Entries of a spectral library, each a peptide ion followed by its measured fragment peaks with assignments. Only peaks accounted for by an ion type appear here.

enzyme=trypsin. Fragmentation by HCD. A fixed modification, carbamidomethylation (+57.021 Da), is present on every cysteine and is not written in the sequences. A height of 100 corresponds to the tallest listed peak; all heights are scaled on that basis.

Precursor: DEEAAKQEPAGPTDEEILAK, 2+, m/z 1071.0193
(129.102 | 23) [y1-H2O]
(147.113 | 11) [y1]
(200.139 | 10) [y2-H2O]
(218.150 | 23) [y2]
(245.076 | 16) [b2]
(331.233 | 24) [y3]
(374.119 | 21) [b3]
(444.317 | 12) [y4]
(445.156 | 32) [b4]
(516.193 | 32) [b5]
(573.362 | 7) [y5]
(702.401 | 14) [y6]
(754.336 | 14) [b7-H2O]
(772.346 | 27) [b7]
(813.423 | 18) [y15++]
(848.940 | 9) [y16++]
(901.388 | 58) [b8]
(1013.502 | 8) [y19++]
(1015.528 | 11) [y9]
(1062.010 | 10) [prec-H2O++]
(1062.504 | 26) [prec-NH3++]
(1126.500 | 8) [b11]
(1240.640 | 100) [y12]
(1351.668 | 11) [y13-H2O]
(1369.683 | 24) [y13]
(1480.719 | 23) [y14-NH3]
(1497.744 | 14) [y14]
(1625.836 | 8) [y15]
ID confidence: 99%